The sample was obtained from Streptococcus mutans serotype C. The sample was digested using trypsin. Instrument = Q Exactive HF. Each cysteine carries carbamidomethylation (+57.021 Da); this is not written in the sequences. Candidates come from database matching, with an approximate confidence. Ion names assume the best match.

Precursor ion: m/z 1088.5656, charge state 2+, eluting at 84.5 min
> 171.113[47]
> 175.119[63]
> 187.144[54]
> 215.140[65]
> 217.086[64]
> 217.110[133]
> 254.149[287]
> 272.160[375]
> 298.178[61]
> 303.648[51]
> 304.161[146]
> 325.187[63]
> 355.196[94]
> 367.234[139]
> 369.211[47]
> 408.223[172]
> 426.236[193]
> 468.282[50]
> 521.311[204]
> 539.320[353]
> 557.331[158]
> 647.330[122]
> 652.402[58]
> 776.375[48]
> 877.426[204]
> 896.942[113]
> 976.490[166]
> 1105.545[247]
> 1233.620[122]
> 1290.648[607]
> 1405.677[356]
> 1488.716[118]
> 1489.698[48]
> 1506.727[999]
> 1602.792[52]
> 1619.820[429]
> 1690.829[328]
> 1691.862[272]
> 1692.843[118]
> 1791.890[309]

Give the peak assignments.
b2	171.113
y1	175.119
internal LT-CO	187.144
internal LT	215.140
b3-H2O	254.149
b3	272.160
y2	304.161
b4-H2O	367.234
b5-H2O	468.282
b6-H2O	539.320
b6	557.331
y5	647.330
b7-H2O	652.402
y6	776.375
y7	877.426
y8	976.490
y9	1105.545
y10	1233.620
y11	1290.648
y12	1405.677
y13-H2O	1488.716
y13-NH3	1489.698
y13	1506.727
y14-NH3	1602.792
y14	1619.820
y15	1690.829
y16	1791.890

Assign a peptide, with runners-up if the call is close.
GLTITAITDGKEVTETLEER (confidence 0.99)

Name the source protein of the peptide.
DNA-directed RNA polymerase subunit beta' (rpoC, Q8DS47), residues 824 to 843.

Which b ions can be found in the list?
b2, b3 and b6.